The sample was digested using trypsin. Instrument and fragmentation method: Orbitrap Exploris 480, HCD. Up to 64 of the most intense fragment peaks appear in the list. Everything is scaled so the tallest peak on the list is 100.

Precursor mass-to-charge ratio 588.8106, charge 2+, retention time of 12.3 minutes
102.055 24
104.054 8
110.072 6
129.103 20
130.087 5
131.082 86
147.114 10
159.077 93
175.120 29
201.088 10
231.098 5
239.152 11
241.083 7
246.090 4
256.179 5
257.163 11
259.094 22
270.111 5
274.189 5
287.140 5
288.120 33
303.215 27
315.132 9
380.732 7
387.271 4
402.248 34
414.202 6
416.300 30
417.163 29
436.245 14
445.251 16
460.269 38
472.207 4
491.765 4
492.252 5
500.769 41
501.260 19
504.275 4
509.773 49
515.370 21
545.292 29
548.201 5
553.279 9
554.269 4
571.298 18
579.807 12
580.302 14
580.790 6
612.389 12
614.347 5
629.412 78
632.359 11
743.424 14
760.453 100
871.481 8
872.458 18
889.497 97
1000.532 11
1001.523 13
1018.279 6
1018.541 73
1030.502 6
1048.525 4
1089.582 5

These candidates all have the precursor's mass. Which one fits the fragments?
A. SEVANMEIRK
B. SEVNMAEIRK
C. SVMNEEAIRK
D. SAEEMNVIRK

D. In terms of matched b and y ions, the counts are 6 for A, 6 for B, 6 for C and 18 for D.

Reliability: confident
Fragment matches: y6 = 760.453, y7 = 889.497, b2 = 159.077, a2 = 131.082, y5 = 629.412, y8 = 1018.541, y8^2+ = 509.773, y8-H2O^2+ = 500.769, b3 = 288.120, y3 = 416.300, b4 = 417.163, y9^2+ = 545.292, y2 = 303.215, immonium E = 102.055, int EE = 259.094, y4 = 515.370, y1-H2O = 129.103, y8-NH3^2+ = 501.260, y7^2+ = 445.251, y6-NH3 = 743.424, y7-H2O^2+ = 436.245, y5-NH3 = 612.389, precursor-H2O^2+ = 579.807, y8-H2O = 1000.532, y1 = 147.114, int AE = 201.088, y7-H2O = 871.481, immonium M = 104.054, int EE-H2O = 241.083, y6^2+ = 380.732, b9 = 1030.502, int EE-CO = 231.098, y1-NH3 = 130.087, b3-H2O = 270.111, b5 = 548.201, y9 = 1089.582, int MN = 246.090